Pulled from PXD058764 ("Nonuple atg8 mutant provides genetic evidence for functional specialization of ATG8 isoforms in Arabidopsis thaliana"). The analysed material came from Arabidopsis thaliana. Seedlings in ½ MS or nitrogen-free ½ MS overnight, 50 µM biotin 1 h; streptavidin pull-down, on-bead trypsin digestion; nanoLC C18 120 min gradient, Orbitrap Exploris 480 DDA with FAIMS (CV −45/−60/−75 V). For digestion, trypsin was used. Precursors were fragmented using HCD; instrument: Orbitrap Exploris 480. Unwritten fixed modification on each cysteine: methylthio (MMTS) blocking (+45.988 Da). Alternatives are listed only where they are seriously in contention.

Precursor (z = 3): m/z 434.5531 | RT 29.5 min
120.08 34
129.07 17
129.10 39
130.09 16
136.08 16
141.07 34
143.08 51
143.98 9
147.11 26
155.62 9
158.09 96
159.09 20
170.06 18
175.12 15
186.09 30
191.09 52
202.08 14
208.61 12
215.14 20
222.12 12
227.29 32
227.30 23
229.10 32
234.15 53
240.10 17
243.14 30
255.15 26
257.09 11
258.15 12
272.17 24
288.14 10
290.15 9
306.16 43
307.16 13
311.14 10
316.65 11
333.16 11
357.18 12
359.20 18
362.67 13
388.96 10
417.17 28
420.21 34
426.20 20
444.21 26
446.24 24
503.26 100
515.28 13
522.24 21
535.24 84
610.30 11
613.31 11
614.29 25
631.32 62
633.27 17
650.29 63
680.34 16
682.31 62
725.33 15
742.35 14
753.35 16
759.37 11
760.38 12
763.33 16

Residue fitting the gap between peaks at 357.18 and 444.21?
Between the peaks lies a gap of 87.03, matching serine (S), for which the residue mass is 87.03.

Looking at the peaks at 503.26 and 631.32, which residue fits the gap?
With a residue mass of 128.06, glutamine (Q) matches the gap of 128.06.

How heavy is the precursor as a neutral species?
1300.637 Da = 3 × (m/z − 1.00728).

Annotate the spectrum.
158.09 [y1-NH3] | 175.12 [y1] | 215.14 [a2] | 243.14 [b2] | 255.15 [y2-NH3] | 272.17 [y2] | 307.16 [y6-H2O++] | 357.18 [b3] | 359.20 [y3] | 426.20 [b4-H2O] | 444.21 [b4] | 446.24 [y4] | 503.26 [y5] | 613.31 [y6-H2O] | 614.29 [y6-NH3] | 631.32 [y6] | 742.35 [y7-NH3] | 759.37 [y7]

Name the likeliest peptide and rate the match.
LENSVQQGSSPR, 99%